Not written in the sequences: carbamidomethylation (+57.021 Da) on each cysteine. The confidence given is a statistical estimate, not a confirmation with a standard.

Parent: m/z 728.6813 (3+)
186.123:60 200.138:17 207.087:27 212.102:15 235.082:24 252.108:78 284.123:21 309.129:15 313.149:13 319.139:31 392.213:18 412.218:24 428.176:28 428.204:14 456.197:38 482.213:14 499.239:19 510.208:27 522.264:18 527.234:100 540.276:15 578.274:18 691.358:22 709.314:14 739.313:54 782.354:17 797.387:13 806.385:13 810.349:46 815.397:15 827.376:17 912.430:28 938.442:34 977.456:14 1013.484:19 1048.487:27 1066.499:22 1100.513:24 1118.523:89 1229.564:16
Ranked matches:
1. HNGFAPDAKQPNTDLGEGKTS (99%)
Bond coverage: 12 of 20
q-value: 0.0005
Protein match: Probable arginine kinase F46H5.3 (F46H5.3, Q10454)
Residues: 128-148
Specificity: one end was not made by the enzyme
Stretches of unproven order: H1-N2, P6-D7, P11-T13, G16-E17, G18-S21
Fragment matches: 186.123 internal GK; 200.138 internal AK; 212.102 internal PN; 235.082 b2-17; 252.108 b2; 284.123 internal APD; 309.129 b3; 313.149 internal PNT; 319.139 internal NGF; 392.213 y4; 412.218 internal PDAK; 428.176 internal PNTD; 428.204 a4; 456.197 b4; 499.239 a5; 510.208 b5-17; 527.234 b5; 540.276 internal PDAKQ; 578.274 y6; 691.358 y7; 739.313 b7; 782.354 a8; 806.385 y8; 810.349 b8; 938.442 b9; 1048.487 b10-18; 1066.499 b10; 1100.513 y11-18; 1118.523 y11; 1229.564 y12-17

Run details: The sample is from Caenorhabditis elegans. Recorded for this sample: strain: syp-4::ha(ie29); gfp::cosa-1(meIs8); genotype: HA-tagged SYP-4, GFP-tagged COSA-1; material: meiotic nuclei from germline; time: young adult (48 hours after L1); medium: peptone-enriched nematode growth medium with E. coli OP50; treatment: bait: anti-HA antibody (SYP-4::HA); extract: anti-HA immunoprecipitation, in-gel digestion. The digest was prepared with chymotrypsin.